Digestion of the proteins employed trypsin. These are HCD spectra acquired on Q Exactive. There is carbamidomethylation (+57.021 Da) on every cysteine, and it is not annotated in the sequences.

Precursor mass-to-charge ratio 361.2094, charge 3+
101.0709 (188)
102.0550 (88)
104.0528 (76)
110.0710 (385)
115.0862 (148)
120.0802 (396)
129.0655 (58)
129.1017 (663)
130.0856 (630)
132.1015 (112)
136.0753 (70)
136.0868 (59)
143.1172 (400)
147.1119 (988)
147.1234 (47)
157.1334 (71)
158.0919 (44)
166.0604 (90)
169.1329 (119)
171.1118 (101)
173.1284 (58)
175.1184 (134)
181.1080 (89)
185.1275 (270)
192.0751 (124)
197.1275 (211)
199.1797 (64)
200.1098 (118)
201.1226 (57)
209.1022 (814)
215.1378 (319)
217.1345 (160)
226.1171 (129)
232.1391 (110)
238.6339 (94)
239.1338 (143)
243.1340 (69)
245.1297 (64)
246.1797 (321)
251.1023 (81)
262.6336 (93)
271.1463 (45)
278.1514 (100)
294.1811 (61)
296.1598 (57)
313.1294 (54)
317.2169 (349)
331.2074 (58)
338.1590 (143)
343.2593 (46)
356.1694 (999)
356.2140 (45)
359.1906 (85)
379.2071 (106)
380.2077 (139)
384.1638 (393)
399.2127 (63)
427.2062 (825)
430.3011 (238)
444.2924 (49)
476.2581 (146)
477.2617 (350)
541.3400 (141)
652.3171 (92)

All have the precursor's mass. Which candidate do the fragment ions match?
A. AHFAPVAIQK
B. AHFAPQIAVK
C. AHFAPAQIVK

Answer: B

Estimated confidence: 0.99
Interpreted peaks: immonium Q 101.0709; immonium H 110.0710; immonium F 120.0802; y1-H2O 129.1017; y1-NH3 130.0856; int AV-CO 143.1172; y1 147.1119; int IA-CO 157.1334; int AV 171.1118; a2 181.1080; int IA 185.1275; b2 209.1022; int PQ 226.1171; y2 246.1797; b5 2+ 262.6336; y3 317.2169; b3-H2O 338.1590; b3 356.1694; a4 399.2127; b4 427.2062; y4 430.3011; b6 652.3171